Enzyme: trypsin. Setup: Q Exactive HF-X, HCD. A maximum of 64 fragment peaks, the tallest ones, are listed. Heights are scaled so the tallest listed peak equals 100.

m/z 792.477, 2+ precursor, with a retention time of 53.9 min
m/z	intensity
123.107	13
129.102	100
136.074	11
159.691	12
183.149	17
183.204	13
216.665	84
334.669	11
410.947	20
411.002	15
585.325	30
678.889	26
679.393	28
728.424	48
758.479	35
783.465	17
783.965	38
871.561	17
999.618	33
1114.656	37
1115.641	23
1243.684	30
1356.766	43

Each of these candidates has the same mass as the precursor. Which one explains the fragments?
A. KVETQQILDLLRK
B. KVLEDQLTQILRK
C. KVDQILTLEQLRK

The peptide is KVLEDQLTQILRK (B).

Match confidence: 0.99
Fragment assignments: 758.479 y6, 871.561 y7, 999.618 y8, 1114.656 y9, 1243.684 y10, 1356.766 y11, 678.889 y11++, 728.424 y12++, 585.325 b5, 129.102 y1-H2O, 783.465 p-H2O++, 679.393 y11++ 13C